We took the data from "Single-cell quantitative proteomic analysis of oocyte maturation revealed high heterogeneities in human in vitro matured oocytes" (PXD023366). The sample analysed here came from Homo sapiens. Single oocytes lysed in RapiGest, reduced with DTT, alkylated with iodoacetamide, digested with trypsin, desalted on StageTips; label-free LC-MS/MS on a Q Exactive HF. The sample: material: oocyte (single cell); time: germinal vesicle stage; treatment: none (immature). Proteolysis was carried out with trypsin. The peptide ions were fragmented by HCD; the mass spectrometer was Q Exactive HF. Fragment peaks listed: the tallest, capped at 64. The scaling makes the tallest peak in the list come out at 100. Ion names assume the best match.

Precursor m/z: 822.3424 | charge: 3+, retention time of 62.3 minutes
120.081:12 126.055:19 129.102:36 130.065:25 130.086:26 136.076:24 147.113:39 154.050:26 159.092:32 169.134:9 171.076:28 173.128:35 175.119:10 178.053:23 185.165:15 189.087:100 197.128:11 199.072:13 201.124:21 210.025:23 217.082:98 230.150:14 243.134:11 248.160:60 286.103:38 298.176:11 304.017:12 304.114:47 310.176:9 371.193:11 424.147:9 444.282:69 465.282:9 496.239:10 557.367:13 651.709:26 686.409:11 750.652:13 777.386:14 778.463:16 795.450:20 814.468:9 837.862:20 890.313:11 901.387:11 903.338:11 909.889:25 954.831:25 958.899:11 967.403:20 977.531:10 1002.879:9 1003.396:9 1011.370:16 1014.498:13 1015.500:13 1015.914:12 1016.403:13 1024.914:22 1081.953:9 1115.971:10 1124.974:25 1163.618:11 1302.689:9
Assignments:
189.087,a2
217.082,b2
444.282,y4
248.160,y2
304.114,b3
147.113,y1
286.103,b3-H2O
129.102,y1-H2O
173.128,int. SL-CO
159.092,imm W
130.086,y1-NH3
909.889,y15²⁺
1124.974,y19²⁺
136.076,imm Y
1024.914,y17²⁺
201.124,int. SL
967.403,y16²⁺
837.862,y13²⁺
230.150,y2-H2O
199.072,b2-H2O
1016.403,y17-NH3²⁺
557.367,y5
1015.914,y17-H2O²⁺
1163.618,y9
686.409,y6
298.176,int. PVT
371.193,int. QEL
243.134,int. EL
197.128,int. PV
977.531,y8
1115.971,y19-H2O²⁺
814.468,y7
169.134,int. PV-CO
Peptide: SESLDDGSPC[+57.0215]TDWYQELPVTK plus a calcium ion in place of two protons (+37.947 Da), site not determined (prob. 90%)
Protein match: NACHT, LRR and PYD domains-containing protein 13 (NLRP13, Q86W25)
Neutral mass: 2464.005 Da